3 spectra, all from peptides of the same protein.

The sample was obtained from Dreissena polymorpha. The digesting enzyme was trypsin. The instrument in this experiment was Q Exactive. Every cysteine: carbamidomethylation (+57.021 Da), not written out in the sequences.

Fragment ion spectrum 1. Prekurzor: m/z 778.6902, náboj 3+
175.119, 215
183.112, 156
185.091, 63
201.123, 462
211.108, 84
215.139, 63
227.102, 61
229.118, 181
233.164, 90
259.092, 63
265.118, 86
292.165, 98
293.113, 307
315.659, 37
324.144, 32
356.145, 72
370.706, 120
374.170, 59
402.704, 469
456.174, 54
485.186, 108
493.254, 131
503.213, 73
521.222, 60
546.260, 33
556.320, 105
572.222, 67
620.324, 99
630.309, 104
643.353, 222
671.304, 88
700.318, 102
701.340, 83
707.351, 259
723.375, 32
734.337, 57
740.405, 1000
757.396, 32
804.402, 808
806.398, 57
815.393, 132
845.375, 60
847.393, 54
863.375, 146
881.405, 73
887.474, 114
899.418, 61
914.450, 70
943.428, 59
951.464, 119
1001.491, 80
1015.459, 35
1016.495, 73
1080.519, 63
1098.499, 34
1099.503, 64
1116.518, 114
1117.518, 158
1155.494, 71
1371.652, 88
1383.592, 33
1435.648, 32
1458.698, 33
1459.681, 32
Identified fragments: 175.119 [y1], 620.324 [y5], 707.351 [y6], 804.402 [y7], 402.704 [y7(2+)], 951.464 [y8], 1080.519 [y9], 1435.648 [y12], 229.118 [b2], 521.222 [b4], 899.418 [b7], 1383.592 [b11], 556.320 [y5-CH4SO], 643.353 [y6-CH4SO], 740.405 [y7-CH4SO], 370.706 [y7-CH4SO(2+)], 887.474 [y8-CH4SO], 1371.652 [y12-CH4SO], 211.108 [b2-H2O], 374.170 [b3-H2O], 503.213 [b4-H2O], 881.405 [b7-H2O], 201.123 [a2], 356.145 [int. PEE], 456.174 [int. YEY], 485.186 [int. PEEE]
Best hit: EVYEYKSPEEEFPSGM(ox)LQR (very high)

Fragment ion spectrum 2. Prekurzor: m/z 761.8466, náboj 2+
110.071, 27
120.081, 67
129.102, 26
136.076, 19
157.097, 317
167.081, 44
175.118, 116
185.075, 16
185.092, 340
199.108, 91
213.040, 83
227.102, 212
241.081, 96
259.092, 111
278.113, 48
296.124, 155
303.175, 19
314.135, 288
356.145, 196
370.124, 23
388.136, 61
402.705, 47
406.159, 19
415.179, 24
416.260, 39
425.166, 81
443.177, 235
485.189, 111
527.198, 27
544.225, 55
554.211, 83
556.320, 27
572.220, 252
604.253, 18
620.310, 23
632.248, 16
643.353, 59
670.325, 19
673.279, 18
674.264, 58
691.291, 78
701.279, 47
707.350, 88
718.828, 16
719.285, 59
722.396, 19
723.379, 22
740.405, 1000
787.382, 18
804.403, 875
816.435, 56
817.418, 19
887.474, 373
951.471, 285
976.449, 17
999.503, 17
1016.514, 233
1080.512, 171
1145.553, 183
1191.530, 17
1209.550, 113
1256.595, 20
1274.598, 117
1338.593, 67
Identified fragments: 175.118 [y1], 303.175 [y2], 416.260 [y3], 620.310 [y5], 707.350 [y6], 804.403 [y7], 402.705 [y7(2+)], 951.471 [y8], 1080.512 [y9], 1209.550 [y10], 1338.593 [y11], 185.092 [b2], 314.135 [b3], 443.177 [b4], 572.220 [b5], 719.285 [b6], 556.320 [y5-CH4SO], 643.353 [y6-CH4SO], 740.405 [y7-CH4SO], 787.382 [y7-NH3], 887.474 [y8-CH4SO], 1016.514 [y9-CH4SO], 1145.553 [y10-CH4SO], 1274.598 [y11-CH4SO], 167.081 [b2-H2O], 296.124 [b3-H2O], 425.166 [b4-H2O], 554.211 [b5-H2O], 701.279 [b6-H2O], 157.097 [a2], 415.179 [a4], 544.225 [a5], 691.291 [a6], 199.108 [int. PE-CO], 227.102 [int. PE], 241.081 [int. EE-H2O], 259.092 [int. EE], 356.145 [int. PEE], 370.124 [int. EEE-H2O], 388.136 [int. EEE], 406.159 [int. EEF], 485.189 [int. PEEE], 120.081 [imm(F)]
Best hit: SPEEEFPSGM(ox)LQR (very high)

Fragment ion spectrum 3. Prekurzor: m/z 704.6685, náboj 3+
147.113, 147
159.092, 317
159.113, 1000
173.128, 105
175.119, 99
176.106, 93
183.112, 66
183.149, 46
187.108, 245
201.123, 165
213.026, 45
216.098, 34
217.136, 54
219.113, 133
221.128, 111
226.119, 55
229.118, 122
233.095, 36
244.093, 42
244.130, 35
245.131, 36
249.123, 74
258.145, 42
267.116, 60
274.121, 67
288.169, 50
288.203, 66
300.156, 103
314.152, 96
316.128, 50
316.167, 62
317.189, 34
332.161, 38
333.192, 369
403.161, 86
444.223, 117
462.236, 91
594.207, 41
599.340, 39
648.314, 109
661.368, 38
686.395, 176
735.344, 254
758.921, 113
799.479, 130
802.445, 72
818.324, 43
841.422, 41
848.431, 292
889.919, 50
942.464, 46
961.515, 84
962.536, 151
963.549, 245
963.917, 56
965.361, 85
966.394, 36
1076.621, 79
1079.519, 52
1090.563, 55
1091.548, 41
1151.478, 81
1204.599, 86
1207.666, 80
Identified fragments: 147.113 [y1], 333.192 [y2], 462.236 [y3], 648.314 [y4], 735.344 [y5], 848.431 [y6], 961.515 [y7], 1090.563 [y8], 1204.599 [y9], 889.919 [y14(2+)], 187.108 [b2], 1151.478 [b10], 444.223 [y3-H2O], 316.167 [b3-H2O], 159.113 [a2], 173.128 [int. LS-CO], 183.112 [int. LS-H2O], 201.123 [int. LS], 216.098 [int. NE-CO], 221.128 [int. FT-CO], 244.093 [int. NE], 244.130 [int. DK], 249.123 [int. FT], 274.121 [int. SW], 316.128 [int. WE], 403.161 [int. SWE], 159.092 [imm(W)]
Best hit: SVFTDDDKNEILSWEWK (very high)

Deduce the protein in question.
Rho GDP-dissociation inhibitor (DPMN_025019, A0A9D4LPZ7).

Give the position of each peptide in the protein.
EVYEYKSPEEEFPSGMLQR (10-28), SPEEEFPSGMLQR (16-28), SVFTDDDKNEILSWEWK (35-51).

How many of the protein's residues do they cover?
60%, that is 36 of 60 residues.